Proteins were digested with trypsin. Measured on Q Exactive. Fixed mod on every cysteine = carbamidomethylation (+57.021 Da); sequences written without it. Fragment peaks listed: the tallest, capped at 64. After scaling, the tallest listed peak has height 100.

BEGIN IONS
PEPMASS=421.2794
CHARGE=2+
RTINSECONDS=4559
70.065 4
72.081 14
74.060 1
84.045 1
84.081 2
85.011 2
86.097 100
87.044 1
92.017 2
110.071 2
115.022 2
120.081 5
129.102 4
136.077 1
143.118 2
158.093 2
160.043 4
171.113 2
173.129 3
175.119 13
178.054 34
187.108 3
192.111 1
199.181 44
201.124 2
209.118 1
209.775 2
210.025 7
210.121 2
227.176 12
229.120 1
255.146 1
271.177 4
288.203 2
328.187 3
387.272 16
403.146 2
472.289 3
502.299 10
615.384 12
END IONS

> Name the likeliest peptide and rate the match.
LLLDVIR
Probability: 99%

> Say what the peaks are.
imm. L/I 86.097, a2 199.181, y3 387.272, imm. V 72.081, y1 175.119, y5 615.384, b2 227.176, y4 502.299, y2-NH3 271.177, internal LDV 328.187, y2 288.203, y1-NH3 158.093, internal LD-CO 201.124, internal LD 229.120

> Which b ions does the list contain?
b2.